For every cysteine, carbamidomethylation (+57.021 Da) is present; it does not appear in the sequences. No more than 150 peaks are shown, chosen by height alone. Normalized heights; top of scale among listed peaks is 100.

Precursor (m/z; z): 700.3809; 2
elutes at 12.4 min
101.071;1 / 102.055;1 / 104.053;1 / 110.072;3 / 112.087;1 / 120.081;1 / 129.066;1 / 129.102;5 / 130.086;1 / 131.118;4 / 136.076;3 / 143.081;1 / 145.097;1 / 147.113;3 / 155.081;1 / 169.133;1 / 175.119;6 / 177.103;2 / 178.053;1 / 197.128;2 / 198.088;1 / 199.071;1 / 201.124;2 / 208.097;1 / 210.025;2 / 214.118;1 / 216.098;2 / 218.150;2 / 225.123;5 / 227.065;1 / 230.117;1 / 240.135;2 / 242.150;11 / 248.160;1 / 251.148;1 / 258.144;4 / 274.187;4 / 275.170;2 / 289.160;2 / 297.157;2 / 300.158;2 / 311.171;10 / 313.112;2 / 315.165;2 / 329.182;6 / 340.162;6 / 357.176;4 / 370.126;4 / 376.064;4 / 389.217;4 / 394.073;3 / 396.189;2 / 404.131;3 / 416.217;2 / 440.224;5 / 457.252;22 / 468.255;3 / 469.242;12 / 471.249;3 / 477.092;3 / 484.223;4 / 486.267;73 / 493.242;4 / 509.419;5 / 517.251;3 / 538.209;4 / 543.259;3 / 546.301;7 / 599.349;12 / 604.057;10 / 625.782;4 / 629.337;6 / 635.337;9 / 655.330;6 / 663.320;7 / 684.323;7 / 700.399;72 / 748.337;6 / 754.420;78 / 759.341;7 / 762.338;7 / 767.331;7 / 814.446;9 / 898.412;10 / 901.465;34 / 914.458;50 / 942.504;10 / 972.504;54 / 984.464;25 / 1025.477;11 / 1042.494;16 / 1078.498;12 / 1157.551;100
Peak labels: y1 (147.113) | y2 (275.170) | y3 (389.217) | y4 (486.267) | y5 (599.349) | y7 (814.446) | y8 (901.465) | y9 (972.504) | b2 (242.150) | b3 (329.182) | y1-H2O (129.102) | y1-NH3 (130.086) | y2-NH3 (258.144) | y4-H2O (468.255) | y4-NH3 (469.242) | y12-NH3^2+ (635.337) | b2-NH3 (225.123) | b3-H2O (311.171) | b7-H2O (655.330) | int. QSV-H2O (297.157) | int. QSV (315.165) | int. PNQ (340.162) | imm(Q) (101.071)
Likeliest peptide: LQSVASSQLPNQK
Estimated confidence: high, 99%
Modified residues: none; Elemental formula: C59H102N18O21; Precursor mass error: +0.4 ppm; Bonds covered: 10 of 12; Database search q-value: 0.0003; From protein: Uncharacterized protein (PPAR00522_LOCUS14688, A0A7S0V4P4)

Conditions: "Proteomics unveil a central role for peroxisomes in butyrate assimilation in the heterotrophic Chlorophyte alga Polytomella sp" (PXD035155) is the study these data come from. The sample analysed here came from Polytomella sp. SAG 198.80. Sample details: strain: SAG 198.80; material: cells; medium: HBP medium with butyrate (1 gC/L); time: exponential growth phase. The peptides result from digestion with trypsin. What were the spectra measured on? Q Exactive HF.